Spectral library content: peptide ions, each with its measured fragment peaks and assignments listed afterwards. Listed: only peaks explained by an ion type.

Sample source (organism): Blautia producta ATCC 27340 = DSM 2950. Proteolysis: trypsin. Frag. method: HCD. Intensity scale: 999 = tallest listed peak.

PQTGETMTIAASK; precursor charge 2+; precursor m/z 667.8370
101.071	93	Imm-Q
102.055	153	Imm-E
129.102	362	y1-H2O
130.086	215	y1-NH3
147.112	190	y1
187.071	65	int(GE)
198.123	266	a2
203.101	49	int(ET-CO)
213.087	63	int(ET-H2O)
217.118	189	y2-NH3
226.118	806	b2
230.114	84	int(QT)
231.098	66	int(ET)
234.145	256	y2
305.181	120	y3
327.167	143	b3
376.217	350	y4
489.303	71	y5
513.233	64	b5
590.350	200	y6
596.269	80	b6-H2O
610.301	116	y12-H2O++
658.827	152	prec-H2O++
659.323	240	prec-NH3++
721.391	189	y7
822.438	194	y8
828.346	81	b8-H2O
941.449	97	b9-H2O
1008.499	303	y10
1091.536	85	y11-H2O
1109.547	999	y11
1220.570	130	y12-NH3
1237.612	79	y12
Assignment confidence: 0.99

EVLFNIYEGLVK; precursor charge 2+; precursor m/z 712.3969
102.055	410	a1
120.080	523	Imm-F
129.101	233	y1-H2O
130.085	119	y1-NH3
136.075	295	Imm-Y
147.112	231	y1
201.122	999	a2
211.105	66	b2-H2O
229.117	685	b2
229.153	170	y2-NH3
300.153	81	int(EGL)
342.200	158	b3
375.198	104	int(LFN)
416.285	178	y4
463.214	96	int(IYEG)
545.330	158	y5
708.391	390	y6
821.470	257	y7
935.519	462	y8
1082.582	455	y9
1195.650	242	y10
Assignment confidence: 0.99

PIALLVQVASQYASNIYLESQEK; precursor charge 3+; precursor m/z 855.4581
101.071	108	Imm-Q
102.055	128	Imm-E
136.075	462	Imm-Y
183.148	301	a2
202.082	68	int(SN)
211.144	266	b2
216.097	134	int(SQ)
228.134	90	int(VQ)
258.146	87	y2-H2O
277.155	69	int(IY)
282.180	208	b3
341.217	73	int(LVQ)
386.202	85	y3-H2O
395.263	292	b4
450.199	79	int(ASQY)
454.302	90	int(LLVQ)
491.243	357	y4
508.350	318	b5
607.412	396	b6
620.286	245	y5
733.375	344	y6
735.475	532	b7
834.549	279	b8
896.432	999	y7
905.570	168	b9
1009.528	138	y8
1123.564	132	y9
1192.568	83	y10-H2O
1210.589	402	y10
1281.616	228	y11
1282.616	272	y11 isotope
1444.675	164	y12
Assignment confidence: 0.99

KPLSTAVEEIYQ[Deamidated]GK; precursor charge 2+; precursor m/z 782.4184
102.055	506	Imm-E
129.102	999	y1-H2O
136.075	463	Imm-Y
147.112	472	y1
204.133	597	y2
226.154	251	b2
315.165	390	y3-H2O
321.225	282	b3-H2O
496.237	450	y4
598.346	231	b6
609.333	594	y5
773.403	378	prec-H2O++
773.905	617	prec-NH3++
867.399	228	y7
955.498	400	b9
1068.581	504	b10
1225.577	484	y11
1338.668	334	y12
1435.717	406	y13
Assignment confidence: 0.98

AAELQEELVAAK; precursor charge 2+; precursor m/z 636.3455
101.070	251	Imm-Q
102.054	657	Imm-E
115.086	523	a2
129.101	606	y1-H2O
130.085	135	y1-NH3
143.080	670	b2
147.111	360	y1
201.122	999	y2-NH3
218.150	111	y2
242.147	101	int(VAA)
244.128	414	a3
272.122	656	b3
289.185	420	y3
296.158	92	int(AEL-H2O)
314.168	221	int(AEL)
388.251	222	y4
471.243	101	int(EELV)
630.377	217	y6
759.418	706	y7
869.465	113	y8-H2O
870.443	326	y8-NH3
887.483	496	y8
1000.554	358	y9
1129.592	141	y10
Assignment confidence: 0.99